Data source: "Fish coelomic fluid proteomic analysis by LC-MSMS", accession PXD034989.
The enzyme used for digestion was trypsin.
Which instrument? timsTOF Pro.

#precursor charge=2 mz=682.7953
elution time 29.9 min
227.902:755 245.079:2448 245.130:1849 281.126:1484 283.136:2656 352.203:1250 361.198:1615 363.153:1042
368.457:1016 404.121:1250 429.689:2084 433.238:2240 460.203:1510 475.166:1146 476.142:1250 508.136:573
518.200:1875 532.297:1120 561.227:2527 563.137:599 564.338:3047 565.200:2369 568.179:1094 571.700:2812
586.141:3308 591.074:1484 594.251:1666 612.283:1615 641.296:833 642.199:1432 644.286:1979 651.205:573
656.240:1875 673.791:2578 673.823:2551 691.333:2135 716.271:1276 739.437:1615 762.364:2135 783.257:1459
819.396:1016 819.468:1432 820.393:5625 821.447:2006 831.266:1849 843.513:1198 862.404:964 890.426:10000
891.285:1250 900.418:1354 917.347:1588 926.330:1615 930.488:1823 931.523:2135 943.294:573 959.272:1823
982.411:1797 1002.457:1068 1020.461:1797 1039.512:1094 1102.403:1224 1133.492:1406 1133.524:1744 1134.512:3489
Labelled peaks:
m/z 361.20: y2 +WR
m/z 691.33: y5 +C(cam)VA
m/z 762.36: y6 +A
m/z 819.40: y7 +G
m/z 890.43: y8 +A
m/z 1133.52: y10 +NE
m/z 475.17: b4
m/z 1002.46: y9-NH3
m/z 656.24: b7-H2O
m/z 673.79: parent-H2O++
m/z 404.12: internal C(cam)NE
Peptide call: AC(cam)NEAGAC(cam)VAWR
Match probability: 0.99
Molecular formula: C55H85N19O18S2
Intensity explained: 23%
Cleavages seen: 6 of 11
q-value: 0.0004
Neutral mass: 1363.576 Da